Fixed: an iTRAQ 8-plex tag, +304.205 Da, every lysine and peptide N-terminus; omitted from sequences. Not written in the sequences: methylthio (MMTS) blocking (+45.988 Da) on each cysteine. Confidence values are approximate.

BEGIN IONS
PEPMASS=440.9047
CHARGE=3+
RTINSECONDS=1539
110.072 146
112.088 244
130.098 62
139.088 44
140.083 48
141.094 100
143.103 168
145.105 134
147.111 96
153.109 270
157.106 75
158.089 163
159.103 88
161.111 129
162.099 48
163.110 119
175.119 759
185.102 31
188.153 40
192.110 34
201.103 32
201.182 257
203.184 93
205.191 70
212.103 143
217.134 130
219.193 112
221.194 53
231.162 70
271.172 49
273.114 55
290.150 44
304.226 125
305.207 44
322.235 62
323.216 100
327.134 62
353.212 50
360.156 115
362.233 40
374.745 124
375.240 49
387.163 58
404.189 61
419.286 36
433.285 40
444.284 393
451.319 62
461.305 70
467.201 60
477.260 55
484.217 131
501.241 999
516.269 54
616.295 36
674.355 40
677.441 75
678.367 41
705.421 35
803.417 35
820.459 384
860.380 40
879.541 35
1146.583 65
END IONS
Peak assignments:
| m/z | ion |
|---|---|
| 112.088 | imm. R-NH3 |
| 158.089 | y1-NH3 |
| 175.119 | y1 |
| 212.103 | internal PN |
| 231.162 | b1++ |
| 271.172 | b2-NH3++ |
| 273.114 | y2-NH3 |
| 290.150 | y2 |
| 360.156 | internal PFD |
| 387.163 | y3-NH3 |
| 404.189 | y3 |
| 461.305 | b1 |
| 484.217 | y4-NH3 |
| 501.241 | y4 |
| 677.441 | a3 |
| 820.459 | b4 |
| 860.380 | y7 |
| 1146.583 | b7 |
Interpretation: RPFDPNDR - 99%
Mass error: +2.5 ppm | Explained intensity: 47% | Backbone bonds with an ion: 5 of 7 | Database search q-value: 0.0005 | Organism: Homo sapiens | Precursor neutral mass: 1319.692 Da | Residues whose order the peaks leave open: P2-D4

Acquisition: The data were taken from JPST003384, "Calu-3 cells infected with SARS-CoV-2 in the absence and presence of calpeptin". Biological source: Homo sapiens. Digestion was done with trypsin. Data were collected on TripleTOF 5600.